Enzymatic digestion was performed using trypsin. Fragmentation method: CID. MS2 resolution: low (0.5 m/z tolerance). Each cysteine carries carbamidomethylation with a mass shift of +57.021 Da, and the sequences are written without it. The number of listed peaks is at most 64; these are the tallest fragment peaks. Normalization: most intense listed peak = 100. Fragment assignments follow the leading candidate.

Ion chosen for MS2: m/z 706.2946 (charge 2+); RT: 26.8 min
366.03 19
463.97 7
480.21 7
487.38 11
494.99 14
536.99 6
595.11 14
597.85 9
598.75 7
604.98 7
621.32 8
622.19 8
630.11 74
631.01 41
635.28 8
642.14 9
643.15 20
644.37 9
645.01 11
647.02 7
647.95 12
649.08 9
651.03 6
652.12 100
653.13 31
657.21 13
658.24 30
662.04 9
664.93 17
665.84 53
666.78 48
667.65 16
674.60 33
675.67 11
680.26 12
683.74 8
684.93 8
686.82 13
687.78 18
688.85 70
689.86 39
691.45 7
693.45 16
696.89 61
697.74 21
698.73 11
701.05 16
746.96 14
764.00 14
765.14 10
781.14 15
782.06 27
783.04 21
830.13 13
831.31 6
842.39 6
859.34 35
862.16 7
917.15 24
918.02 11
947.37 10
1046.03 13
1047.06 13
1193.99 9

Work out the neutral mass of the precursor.
Applying (m/z − 1.00728) × 2 yields 1410.575 Da.

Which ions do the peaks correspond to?
630.11 [y5] | 701.05 [y6 +A] | 830.13 [y7 +E] | 917.15 [y8 +S] | 366.03 [b3 +M(ox)AF] | 494.99 [b4 +E] | 782.06 [b7 +SEA] | 764.00 [b7-H2O] | 862.16 [b8-NH3] | 696.89 [parent-H2O^2] | 831.31 [y7 iso1] | 918.02 [y8 iso1]

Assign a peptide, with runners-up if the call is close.
M(ox)AFESEAPQDDR - secure, 99%

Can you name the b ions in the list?
b3, b4 and b7.